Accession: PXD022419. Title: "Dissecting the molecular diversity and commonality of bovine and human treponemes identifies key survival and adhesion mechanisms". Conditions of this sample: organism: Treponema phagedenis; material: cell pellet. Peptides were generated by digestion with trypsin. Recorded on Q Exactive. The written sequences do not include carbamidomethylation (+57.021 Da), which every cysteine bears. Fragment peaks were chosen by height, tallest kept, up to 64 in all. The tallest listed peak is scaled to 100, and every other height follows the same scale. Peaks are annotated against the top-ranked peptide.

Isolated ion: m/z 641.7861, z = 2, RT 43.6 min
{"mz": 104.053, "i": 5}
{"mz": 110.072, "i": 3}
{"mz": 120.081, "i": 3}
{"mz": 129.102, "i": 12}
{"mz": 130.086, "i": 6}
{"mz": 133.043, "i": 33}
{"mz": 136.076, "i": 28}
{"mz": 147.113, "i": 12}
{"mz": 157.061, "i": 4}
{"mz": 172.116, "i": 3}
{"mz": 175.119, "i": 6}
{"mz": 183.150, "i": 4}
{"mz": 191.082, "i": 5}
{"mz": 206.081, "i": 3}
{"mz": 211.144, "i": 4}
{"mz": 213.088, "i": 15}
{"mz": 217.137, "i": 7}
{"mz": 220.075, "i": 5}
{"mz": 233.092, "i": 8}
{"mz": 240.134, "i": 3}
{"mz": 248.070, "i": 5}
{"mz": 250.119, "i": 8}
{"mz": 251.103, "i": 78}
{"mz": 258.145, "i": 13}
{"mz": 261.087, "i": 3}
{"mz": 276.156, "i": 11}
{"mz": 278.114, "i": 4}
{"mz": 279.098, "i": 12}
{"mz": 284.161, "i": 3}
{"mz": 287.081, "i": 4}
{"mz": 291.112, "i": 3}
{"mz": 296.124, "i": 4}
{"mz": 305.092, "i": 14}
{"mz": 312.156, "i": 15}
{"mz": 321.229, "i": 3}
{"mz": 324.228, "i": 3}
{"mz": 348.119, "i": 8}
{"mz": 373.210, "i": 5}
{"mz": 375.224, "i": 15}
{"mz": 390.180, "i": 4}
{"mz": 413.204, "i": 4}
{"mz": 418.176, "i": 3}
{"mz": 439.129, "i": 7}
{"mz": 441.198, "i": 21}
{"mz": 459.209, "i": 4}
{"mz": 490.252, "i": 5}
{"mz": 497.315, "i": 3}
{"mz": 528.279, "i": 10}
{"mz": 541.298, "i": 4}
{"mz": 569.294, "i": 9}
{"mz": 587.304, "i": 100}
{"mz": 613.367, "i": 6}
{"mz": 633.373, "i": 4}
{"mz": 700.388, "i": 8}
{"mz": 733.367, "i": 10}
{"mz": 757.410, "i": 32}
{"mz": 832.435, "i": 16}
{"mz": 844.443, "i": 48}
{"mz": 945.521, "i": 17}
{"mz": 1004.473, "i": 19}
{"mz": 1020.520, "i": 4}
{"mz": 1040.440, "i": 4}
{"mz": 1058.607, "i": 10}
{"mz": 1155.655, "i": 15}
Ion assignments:
147.113 y_1 +K
276.156 y_2 +E
375.224 y_3 +V
490.252 y_4 +D
587.304 y_5 +P
700.388 y_6 +L
757.410 y_7 +G
844.443 y_8 +S
1004.473 y_9 +C
279.098 b_2 +DY
439.129 b_3 +C
129.102 y_1-H2O
130.086 y_1-NH3
258.145 y_2-H2O
569.294 y_5-H2O
261.087 b_2-H2O
251.103 a_2
183.150 internal LP-CO
211.144 internal LP
213.088 internal PD
220.075 internal CS-CO
248.070 internal CS
287.081 internal CSG-H2O
305.092 internal CSG
312.156 internal PDV
418.176 internal CSGL
441.198 internal PDVE
133.043 immonium C(cam)
136.076 immonium Y
ID: DYCSGLPDVEK
ID confidence: 99%
PTMs: only the fixed ones | Calculated monoisotopic mass: 1281.5547 Da | Explained intensity: 72% | Observed mass: 1281.558 Da